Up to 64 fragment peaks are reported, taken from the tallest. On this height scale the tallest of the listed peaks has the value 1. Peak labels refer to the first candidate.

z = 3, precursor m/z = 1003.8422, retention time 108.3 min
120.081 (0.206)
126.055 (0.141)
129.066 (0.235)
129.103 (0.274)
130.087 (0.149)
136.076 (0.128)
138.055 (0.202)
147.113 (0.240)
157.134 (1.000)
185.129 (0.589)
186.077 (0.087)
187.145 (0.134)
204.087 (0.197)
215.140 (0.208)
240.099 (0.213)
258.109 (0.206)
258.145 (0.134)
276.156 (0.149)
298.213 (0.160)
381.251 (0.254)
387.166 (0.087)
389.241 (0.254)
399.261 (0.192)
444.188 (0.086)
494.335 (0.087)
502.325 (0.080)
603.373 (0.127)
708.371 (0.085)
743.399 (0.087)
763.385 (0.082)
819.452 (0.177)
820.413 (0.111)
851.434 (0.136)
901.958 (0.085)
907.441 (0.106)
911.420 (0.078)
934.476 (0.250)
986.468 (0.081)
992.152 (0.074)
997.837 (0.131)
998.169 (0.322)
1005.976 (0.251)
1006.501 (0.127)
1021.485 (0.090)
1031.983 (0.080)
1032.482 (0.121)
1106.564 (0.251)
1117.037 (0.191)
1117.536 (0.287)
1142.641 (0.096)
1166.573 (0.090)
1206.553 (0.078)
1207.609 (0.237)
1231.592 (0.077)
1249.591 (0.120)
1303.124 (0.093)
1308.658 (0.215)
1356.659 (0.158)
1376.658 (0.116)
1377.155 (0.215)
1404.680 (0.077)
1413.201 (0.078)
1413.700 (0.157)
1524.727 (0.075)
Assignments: y1 +K (147.113), y2 +E (276.156), y3 +L (389.241), y4 +I (502.325), y5 +T (603.373), y7 +SE (819.452), y8 +D (934.476), y10 +TA (1106.564), y11 +T (1207.609), y12 +T (1308.658), y14 +SE (1524.727), y22^2+ (1249.591), y24^2+ +TI (1356.659), y25^2+ +I (1413.201), b2 +AI (185.129), b3 +I (298.213), b4 +T (399.261), b10 (1142.641), b13^2+ +QTN (743.399), b15^2+ +SE (851.434), b16^2+ +T (901.958), y1-18 (129.103), y1-17 (130.087), y2-18 (258.145), y25-17^2+ (1404.680), b4-18 (381.251), b5-18 (494.335), a2 (157.134), precursor-18^3+ (997.837), precursor-17^3+ (998.169), internal IT-28 (187.145), internal IT (215.140), y25^2+ isotope (1413.700)
First choice: AIITINEHLHQTNSETTTADSETILEK [99%]
Mods: none
Theoretical neutral mass: 3008.4938 Da
Share of listed intensity explained: 61%
Backbone bonds with an ion: 16 of 26
Measured neutral mass: 3008.505 Da
Residues whose order the peaks leave open: A1-I2, N6-H10, Q11-N13, S14-E15, T18-A19, S21-E22

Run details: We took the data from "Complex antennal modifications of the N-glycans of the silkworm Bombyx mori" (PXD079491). This one is from Bombyx mori. Recorded for this sample: extract: HILIC glycopeptide enrichment, trypsin in-solution digest. Protein digestion was performed with trypsin. Tandem mass spectra were obtained on Q Exactive HF by means of HCD fragmentation.